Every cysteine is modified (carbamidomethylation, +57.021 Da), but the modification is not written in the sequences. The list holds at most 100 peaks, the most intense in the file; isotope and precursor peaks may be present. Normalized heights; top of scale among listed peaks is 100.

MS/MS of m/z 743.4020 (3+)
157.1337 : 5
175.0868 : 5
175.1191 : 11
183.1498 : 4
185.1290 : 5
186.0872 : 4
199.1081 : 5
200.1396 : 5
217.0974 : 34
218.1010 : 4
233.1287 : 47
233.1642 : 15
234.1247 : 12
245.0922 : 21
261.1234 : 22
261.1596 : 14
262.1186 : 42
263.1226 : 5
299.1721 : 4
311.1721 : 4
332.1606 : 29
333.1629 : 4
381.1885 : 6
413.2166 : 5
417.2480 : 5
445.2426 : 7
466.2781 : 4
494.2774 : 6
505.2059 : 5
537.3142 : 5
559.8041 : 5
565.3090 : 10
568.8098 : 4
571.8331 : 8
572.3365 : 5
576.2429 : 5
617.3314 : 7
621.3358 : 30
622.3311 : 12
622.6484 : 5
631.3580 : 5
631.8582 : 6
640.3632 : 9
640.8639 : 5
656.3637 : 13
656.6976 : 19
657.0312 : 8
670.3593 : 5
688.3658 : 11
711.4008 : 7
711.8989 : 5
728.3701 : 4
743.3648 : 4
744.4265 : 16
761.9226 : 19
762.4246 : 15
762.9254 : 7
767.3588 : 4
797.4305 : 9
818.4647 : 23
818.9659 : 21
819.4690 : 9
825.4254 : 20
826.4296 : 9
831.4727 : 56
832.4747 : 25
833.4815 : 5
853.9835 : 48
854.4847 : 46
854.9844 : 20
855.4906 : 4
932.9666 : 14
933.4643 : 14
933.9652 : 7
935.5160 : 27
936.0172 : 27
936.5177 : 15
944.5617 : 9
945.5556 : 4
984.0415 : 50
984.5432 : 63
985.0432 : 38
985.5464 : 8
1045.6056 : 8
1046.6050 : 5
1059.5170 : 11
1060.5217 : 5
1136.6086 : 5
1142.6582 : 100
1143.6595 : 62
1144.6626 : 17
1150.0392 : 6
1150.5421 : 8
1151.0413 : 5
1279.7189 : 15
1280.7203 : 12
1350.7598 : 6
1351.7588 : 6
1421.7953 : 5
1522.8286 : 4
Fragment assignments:
* 157.1337 = AL-CO internal
* 175.1191 = y1
* 185.1290 = AL internal
* 199.1081 = PT internal
* 233.1287 = PY-CO internal
* 234.1247 = a2
* 245.0922 = b2-NH3
* 261.1234 = PY internal
* 262.1186 = b2
* 263.1226 = b2 13C
* 311.1721 = y5++
* 332.1606 = PYA internal
* 333.1629 = PYA internal 13C
* 381.1885 = TAAH internal
* 445.2426 = PYAL internal
* 505.2059 = b4-NH3
* 571.8331 = y10++
* 572.3365 = y10++ 13C
* 576.2429 = b5-NH3
* 617.3314 = PYALTA internal
* 621.3358 = y5
* 622.3311 = y5 13C
* 631.3580 = y11-H2O++
* 631.8582 = y11-H2O++ 13C
* 640.3632 = y11++
* 640.8639 = y11++ 13C
* 656.3637 = y18+++
* 656.6976 = y18+++ 13C
* 657.0312 = y18+++ 13C2
* 711.4008 = y13++
* 711.8989 = y13++ 13C
* 761.9226 = y14++
* 762.4246 = y14++ 13C
* 762.9254 = y14++ 13C2
* 818.4647 = y15++
* 818.9659 = y15++ 13C
* 819.4690 = y15++ 13C2
* 831.4727 = y7
* 832.4747 = y7 13C
* 833.4815 = y7 13C2
* 853.9835 = y16++
* 854.4847 = y16++ 13C
* 854.9844 = y16++ 13C2
* 855.4906 = y16++ 13C3
* 935.5160 = y17++
* 936.0172 = y17++ 13C
* 936.5177 = y17++ 13C2
* 944.5617 = y8
* 945.5556 = y8 13C
* 984.0415 = y18++
* 984.5432 = y18++ 13C
* 985.0432 = y18++ 13C2
* 985.5464 = y18++ 13C3
* 1045.6056 = y9
* 1046.6050 = y9 13C
* 1142.6582 = y10
* 1143.6595 = y10 13C
* 1144.6626 = y10 13C2
* 1279.7189 = y11
* 1280.7203 = y11 13C
* 1350.7598 = y12
* 1351.7588 = y12 13C
* 1421.7953 = y13
* 1522.8286 = y14
Peptide: FNPYALTAAHPTLPIPSYVR
Posterior probability: 99%
PTMs: none; Molecular formula: C106H158N26O27; Monoisotopic mass: 2227.1790 Da; Precursor mass error: +2.3 ppm; Species: Photorhabdus laumondii; Neutral mass: 2227.184 Da; Order not shown by the fragments: F1-N2, P14-I15, P16-V19

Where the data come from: The sample material stems from Photorhabdus laumondii. Protease for the digest: trypsin. What were the spectra measured on? Q Exactive.